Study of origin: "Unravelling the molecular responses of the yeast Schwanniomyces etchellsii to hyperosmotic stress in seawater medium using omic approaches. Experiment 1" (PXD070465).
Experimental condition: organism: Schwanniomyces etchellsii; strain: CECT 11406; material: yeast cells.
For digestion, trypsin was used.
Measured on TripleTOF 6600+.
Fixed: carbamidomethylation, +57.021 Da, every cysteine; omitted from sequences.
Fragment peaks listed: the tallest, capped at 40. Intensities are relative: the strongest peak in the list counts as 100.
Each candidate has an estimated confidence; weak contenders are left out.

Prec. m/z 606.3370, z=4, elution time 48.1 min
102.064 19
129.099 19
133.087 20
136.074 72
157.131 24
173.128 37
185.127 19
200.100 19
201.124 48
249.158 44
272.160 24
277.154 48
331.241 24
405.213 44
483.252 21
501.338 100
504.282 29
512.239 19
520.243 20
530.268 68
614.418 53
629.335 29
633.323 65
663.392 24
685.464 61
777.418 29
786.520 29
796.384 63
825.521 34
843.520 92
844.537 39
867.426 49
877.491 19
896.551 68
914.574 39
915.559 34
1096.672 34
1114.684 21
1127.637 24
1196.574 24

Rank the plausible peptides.
LYQVEYAQEAISLAGTAIGILAK (prob. 0.99)

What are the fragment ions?
501.34 y5; 614.42 y6; 685.46 y7; 786.52 y8; 843.52 y9; 914.57 y10; 1114.68 y12; 277.15 b2; 405.21 b3; 504.28 b4; 633.32 b5; 796.38 b6; 867.43 b7; 201.12 y2-NH3; 825.52 y9-H2O; 896.55 y10-H2O; 1096.67 y12-H2O; 249.16 a2; 185.13 int. AI; 272.16 int. AIS; 520.24 int. YQVE; 136.07 imm Y

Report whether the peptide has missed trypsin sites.
Count: 0.

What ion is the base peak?
The peak at m/z 501.338 belongs to y5, i.e. the last 5 residues (GILAK), charge 1+.

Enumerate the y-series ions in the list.
y5, y6, y7, y8, y9, y10 and y12.